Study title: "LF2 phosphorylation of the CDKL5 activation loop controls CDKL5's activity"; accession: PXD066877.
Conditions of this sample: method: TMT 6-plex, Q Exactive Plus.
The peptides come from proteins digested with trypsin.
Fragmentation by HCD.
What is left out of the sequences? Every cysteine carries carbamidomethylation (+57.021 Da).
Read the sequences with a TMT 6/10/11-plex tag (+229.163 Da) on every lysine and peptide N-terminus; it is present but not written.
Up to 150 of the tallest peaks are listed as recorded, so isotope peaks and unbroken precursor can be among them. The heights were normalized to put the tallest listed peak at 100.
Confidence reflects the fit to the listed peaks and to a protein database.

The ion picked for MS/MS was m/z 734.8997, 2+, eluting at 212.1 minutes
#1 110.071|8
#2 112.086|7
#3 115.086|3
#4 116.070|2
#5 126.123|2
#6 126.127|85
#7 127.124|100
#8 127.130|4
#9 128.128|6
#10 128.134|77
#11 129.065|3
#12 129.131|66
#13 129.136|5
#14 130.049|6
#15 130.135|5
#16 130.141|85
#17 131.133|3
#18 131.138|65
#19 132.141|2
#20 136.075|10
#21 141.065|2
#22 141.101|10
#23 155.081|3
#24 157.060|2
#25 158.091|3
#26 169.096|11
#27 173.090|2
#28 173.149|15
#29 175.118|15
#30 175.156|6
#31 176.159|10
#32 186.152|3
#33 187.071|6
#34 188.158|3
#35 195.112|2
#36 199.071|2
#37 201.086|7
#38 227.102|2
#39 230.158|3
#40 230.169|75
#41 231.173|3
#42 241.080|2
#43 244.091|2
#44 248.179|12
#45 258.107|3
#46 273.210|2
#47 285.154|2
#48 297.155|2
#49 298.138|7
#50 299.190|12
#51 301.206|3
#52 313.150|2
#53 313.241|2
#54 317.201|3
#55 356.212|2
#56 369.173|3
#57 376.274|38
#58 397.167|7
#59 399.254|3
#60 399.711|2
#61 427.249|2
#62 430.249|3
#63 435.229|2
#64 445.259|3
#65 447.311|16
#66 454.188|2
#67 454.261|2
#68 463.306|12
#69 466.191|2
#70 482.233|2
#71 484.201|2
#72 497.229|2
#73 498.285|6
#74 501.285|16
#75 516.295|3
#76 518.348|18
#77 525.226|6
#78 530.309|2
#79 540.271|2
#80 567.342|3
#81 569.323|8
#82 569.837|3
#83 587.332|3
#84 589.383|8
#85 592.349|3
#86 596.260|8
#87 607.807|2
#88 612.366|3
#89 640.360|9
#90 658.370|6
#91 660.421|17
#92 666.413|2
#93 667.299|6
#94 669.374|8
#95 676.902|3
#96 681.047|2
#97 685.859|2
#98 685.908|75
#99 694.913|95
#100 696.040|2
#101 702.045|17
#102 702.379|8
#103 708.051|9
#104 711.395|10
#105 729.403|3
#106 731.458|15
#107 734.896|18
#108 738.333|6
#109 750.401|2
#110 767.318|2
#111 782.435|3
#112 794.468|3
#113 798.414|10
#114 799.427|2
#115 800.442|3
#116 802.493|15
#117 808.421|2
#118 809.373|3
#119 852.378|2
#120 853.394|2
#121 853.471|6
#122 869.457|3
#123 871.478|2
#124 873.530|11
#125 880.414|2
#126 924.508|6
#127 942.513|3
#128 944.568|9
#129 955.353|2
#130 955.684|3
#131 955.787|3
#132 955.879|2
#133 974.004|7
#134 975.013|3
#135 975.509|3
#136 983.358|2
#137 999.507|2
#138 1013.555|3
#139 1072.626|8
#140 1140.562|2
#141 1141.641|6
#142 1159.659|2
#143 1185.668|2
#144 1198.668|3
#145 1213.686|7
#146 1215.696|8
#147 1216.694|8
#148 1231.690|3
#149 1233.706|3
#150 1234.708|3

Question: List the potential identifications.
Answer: S(ph)GAAAAAAAAAK
Chance of being right: 0.99

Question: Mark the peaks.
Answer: 126.12 reporter ion; 126.13 reporter ion; 127.12 reporter ion; 127.13 reporter ion; 128.13 reporter ion; 128.13 reporter ion; 129.13 reporter ion; 129.14 reporter ion; 130.14 reporter ion; 130.14 reporter ion; 131.13 reporter ion; 131.14 reporter ion; 132.14 reporter ion iso1; 230.17 whole tag; 231.17 whole tag iso1; 285.15 int(AAAA); 356.21 b2-H3PO4; 369.17 a1; 376.27 y1; 397.17 b1; 427.25 b3-H3PO4; 447.31 y2; 454.19 b2; 497.23 a3; 498.29 b4-H3PO4; 518.35 y3; 525.23 b3; 569.32 b5-H3PO4; 589.38 y4; 596.26 b4; 640.36 b6-H3PO4; 660.42 y5; 667.30 b5; 685.91 precursor-H3PO4^2; 711.40 b7-H3PO4; 731.46 y6; 734.90 precursor^2; 738.33 b6; 782.44 b8-H3PO4; 802.49 y7; 809.37 b7; 853.47 b9-H3PO4; 873.53 y8; 880.41 b8; 924.51 b10-H3PO4; 944.57 y9; 1072.63 y11

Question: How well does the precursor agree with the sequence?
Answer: Expected m/z 734.8999; deviation -0.3 ppm.

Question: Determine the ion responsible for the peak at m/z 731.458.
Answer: The ion y6 accounts for m/z 731.458: the last 6 residues (AAAAAK), charge 1+.